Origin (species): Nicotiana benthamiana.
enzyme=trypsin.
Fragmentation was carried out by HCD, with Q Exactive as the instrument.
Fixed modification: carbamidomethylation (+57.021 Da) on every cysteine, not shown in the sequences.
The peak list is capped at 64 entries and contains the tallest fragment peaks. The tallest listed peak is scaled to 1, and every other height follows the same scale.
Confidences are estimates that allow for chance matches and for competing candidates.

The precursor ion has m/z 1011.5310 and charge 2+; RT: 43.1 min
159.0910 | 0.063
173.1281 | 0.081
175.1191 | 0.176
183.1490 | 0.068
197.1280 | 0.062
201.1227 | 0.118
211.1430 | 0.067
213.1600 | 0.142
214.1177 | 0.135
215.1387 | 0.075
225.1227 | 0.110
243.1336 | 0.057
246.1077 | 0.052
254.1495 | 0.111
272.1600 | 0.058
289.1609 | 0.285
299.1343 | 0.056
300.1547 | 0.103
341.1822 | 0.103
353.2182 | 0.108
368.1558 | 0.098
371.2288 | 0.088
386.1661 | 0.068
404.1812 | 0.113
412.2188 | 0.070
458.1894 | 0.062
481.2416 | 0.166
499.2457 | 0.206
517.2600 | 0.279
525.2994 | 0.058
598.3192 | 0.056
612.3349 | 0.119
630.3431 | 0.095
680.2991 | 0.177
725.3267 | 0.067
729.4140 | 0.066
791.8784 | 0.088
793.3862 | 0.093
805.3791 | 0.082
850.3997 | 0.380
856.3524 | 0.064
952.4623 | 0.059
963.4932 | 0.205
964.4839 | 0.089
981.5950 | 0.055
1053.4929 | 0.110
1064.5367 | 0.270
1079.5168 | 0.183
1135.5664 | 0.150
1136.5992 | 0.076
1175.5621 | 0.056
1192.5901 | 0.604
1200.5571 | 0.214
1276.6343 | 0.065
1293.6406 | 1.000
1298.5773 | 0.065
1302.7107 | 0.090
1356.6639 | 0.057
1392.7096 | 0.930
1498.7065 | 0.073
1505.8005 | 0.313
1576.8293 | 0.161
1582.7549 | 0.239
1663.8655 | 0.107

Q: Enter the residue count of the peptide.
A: Number of residues: 20.

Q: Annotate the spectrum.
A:
175.12	y1 +R
289.16	y2 +N
680.30	y5 +FED
793.39	y6 +I
850.40	y7 +G
963.49	y8 +L
1064.54	y9 +T
1135.57	y10 +A
1192.59	y11 +G
1293.64	y12 +T
1392.71	y13 +V
1505.80	y14 +I
1576.83	y15 +A
1663.87	y16 +S
201.12	b2 +LS
517.26	b6
630.34	b7 +I
729.41	b8 +V
1175.56	y11-NH3
341.18	b4-H2O
499.25	b6-H2O
612.33	b7-H2O
173.13	a2
197.13	internal TL-H2O
213.16	internal IV
215.14	internal TL
246.11	internal SSA
254.15	internal SAI-H2O
272.16	internal SAI
371.23	internal SAIV

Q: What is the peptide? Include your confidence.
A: LSSASAIVTGATLGIFEDNR
Certainty: high

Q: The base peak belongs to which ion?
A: m/z 1293.6406 is assigned as y12, that is, the last 12 residues (TGATLGIFEDNR), charge 1+.

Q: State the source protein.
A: Leucine aminopeptidase 2, chloroplastic (LOC104241851, A0A1U7Y8G1, Nicotiana sylvestris), residues 201 to 220; number of other genes with the same peptide: 1.

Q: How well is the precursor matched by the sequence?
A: That is an error of +2.2 ppm, since the calculated m/z is 1011.5287.

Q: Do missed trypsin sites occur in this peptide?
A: None.